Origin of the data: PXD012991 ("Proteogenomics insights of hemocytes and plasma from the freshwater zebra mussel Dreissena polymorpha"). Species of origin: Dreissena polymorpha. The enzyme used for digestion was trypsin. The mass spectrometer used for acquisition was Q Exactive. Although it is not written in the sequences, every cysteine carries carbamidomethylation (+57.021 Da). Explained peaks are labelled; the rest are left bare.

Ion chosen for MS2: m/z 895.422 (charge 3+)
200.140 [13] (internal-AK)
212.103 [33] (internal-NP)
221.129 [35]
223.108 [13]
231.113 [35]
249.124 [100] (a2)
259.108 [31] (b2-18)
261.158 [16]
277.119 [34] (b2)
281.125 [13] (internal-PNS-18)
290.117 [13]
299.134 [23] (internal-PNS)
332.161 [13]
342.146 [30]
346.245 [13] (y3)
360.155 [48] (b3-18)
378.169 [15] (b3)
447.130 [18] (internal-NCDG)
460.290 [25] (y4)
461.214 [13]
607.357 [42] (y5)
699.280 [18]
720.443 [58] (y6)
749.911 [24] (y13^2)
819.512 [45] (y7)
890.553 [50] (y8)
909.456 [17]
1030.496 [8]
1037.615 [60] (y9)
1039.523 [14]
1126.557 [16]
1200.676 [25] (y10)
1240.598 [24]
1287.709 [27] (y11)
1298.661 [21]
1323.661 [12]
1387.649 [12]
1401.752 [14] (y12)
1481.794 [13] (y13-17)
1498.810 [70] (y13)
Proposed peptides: {"EFTFTNCDGNPNSYFAVLFNAKK": "almost certain"}
Molecular formula: C122H174N30O37S | Calculated monoisotopic mass: 2683.2377 Da | Explained intensity: 72% | Cleavages seen: 13 of 22 | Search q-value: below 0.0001 | Protein: Sushi domain-containing protein (DPMN_100300, A0A9D4LH93) | Species: Dreissena polymorpha | Order taken from the database: E1-F2, F4-N10, A21-K23
Likely also present: AMSIM[+15.9949]NSFVNDIFER (2+), giving b3 at 290.117, y8 at 1039.523, y9 at 1126.557, y10 at 1240.598